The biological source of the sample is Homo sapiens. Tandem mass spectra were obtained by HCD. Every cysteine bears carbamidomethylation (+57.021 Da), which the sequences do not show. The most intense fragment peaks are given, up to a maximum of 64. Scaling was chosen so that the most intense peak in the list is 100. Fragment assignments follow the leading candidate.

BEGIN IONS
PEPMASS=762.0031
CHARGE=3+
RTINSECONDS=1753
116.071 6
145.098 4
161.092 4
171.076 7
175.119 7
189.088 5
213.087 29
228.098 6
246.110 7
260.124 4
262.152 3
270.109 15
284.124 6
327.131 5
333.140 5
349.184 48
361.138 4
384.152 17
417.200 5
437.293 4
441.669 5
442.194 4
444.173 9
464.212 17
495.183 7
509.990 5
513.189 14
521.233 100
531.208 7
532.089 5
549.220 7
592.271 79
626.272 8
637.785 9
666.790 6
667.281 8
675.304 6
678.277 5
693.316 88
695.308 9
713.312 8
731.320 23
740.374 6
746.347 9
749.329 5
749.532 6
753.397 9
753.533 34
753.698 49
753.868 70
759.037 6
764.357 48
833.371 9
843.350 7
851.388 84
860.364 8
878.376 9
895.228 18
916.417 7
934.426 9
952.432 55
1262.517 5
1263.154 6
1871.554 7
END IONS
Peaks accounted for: y1 +R (175.119) | y2 +S (262.152) | y3 +S (349.184) | y4 +D (464.212) | y5 +G (521.233) | y6 +A (592.271) | y7 +T (693.316) | y8 +A (764.357) | y9 +S (851.388) | y10 +T (952.432) | y15^2 (675.304) | b2 +ST (189.088) | b3 +G (246.110) | b4 +S (333.140) | b6 +ES (549.220) | b8 +SI (749.329) | b9 +E (878.376) | y8-H2O (746.347) | y9-H2O (833.371) | y10-H2O (934.426) | y14-H2O^2 (637.785) | y15-NH3^2 (666.790) | b2-H2O (171.076) | b3-H2O (228.098) | b5-H2O (444.173) | b6-H2O (531.208) | b8-H2O (731.320) | b9-H2O (860.364) | a2 (161.092) | int PD (213.087) | int ATS (260.124) | int GPD (270.109) | int PDA (284.124) | int GGPD (327.131) | int GSES (361.138) | int ESSI (417.200)
Peptide candidates: {"STGSESSIEGGGPDATSATAGDSSR": 0.99}
Modified residues: none
Elemental formula: C87H142N28O44
Share of listed intensity explained: 69%
Cleavages seen: 17 of 24
From protein: Protein FAM43A (FAM43A, Q8N2R8)
Taxon: Homo sapiens
Precursor neutral mass: 2282.987 Da
Order not fixed by the main ion series: S1-T2, E5-S6, S7-I8, G11-A15